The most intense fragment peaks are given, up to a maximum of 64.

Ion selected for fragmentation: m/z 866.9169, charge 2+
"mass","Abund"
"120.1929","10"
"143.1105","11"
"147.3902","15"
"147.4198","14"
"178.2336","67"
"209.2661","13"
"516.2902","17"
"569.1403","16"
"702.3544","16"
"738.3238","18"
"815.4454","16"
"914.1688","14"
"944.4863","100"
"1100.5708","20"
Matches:
  ASISC[+57.0215]NGVEIADVNQR (very likely)
Mods: carbamidomethylation on C5
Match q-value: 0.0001
Peak identities: 944.4863 y8, 1100.5708 y10, 516.2902 y4, 815.4454 y7, 702.3544 y6

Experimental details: The study covers Spodoptera frugiperda and Trichoplusia ni. Conditions of this sample: strain: High Five; material: cells; extract: tryptic peptides, high pH reversed-phase prefractionated; method: MaxQuant Andromeda peak list, HCD FTMS. Peptides were produced with trypsin as the protease. Fragments with a clear isotope pattern were recalculated as singly charged ions.